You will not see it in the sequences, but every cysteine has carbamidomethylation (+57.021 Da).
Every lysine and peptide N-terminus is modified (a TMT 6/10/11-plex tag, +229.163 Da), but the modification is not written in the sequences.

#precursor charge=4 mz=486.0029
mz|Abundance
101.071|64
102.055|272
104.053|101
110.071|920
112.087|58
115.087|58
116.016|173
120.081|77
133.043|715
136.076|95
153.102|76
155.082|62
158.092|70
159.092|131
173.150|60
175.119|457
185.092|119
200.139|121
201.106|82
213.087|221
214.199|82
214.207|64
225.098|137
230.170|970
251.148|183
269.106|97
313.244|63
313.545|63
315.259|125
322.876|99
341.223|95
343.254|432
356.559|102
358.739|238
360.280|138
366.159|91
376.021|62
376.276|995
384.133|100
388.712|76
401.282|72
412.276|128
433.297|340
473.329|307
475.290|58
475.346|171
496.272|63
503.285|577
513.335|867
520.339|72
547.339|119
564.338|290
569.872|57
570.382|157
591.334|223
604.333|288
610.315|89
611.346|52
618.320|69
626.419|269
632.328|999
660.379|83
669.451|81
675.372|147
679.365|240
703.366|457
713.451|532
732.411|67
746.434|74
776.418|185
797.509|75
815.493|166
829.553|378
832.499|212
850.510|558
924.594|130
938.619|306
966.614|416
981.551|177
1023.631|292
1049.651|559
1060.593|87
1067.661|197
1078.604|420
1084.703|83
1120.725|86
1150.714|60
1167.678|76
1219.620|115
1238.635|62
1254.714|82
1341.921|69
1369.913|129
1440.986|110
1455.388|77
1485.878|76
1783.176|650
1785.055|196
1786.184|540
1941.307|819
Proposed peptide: LCEACPMHSLHK
Probability: 0.99
Elemental formula: C77[13C]8H139N21[15N]2O22S3 | Share of listed intensity explained: 46% | Bonds covered: 11 of 11 | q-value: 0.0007 | Protein's organism: Homo sapiens | Observed mass: 1939.982 Da
Interpreted peaks: 376.28 y1; 513.34 y2; 626.42 y3; 713.45 y4; 850.51 y5; 981.55 y6; 1078.60 y7; 1238.64 y8; 343.25 b1; 503.29 b2; 632.33 b3; 703.37 b4; 832.50 y5-H2O; 1060.59 y7-H2O; 315.26 a1; 475.29 a2; 604.33 a3; 675.37 a4; 366.16 internal PMH; 102.06 E immonium; 104.05 M immonium; 110.07 H immonium; 133.04 C(cam) immonium; 230.17 cleaved tag

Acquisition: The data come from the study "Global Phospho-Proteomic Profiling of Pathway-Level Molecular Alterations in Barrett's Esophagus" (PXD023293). The sample was obtained from Homo sapiens. Enzymatic digestion was performed using trypsin. Tandem mass spectra were obtained on Q Exactive HF-X. Peaks come from MaxQuant's processed lists, in which most multiply charged fragments are given as 1+.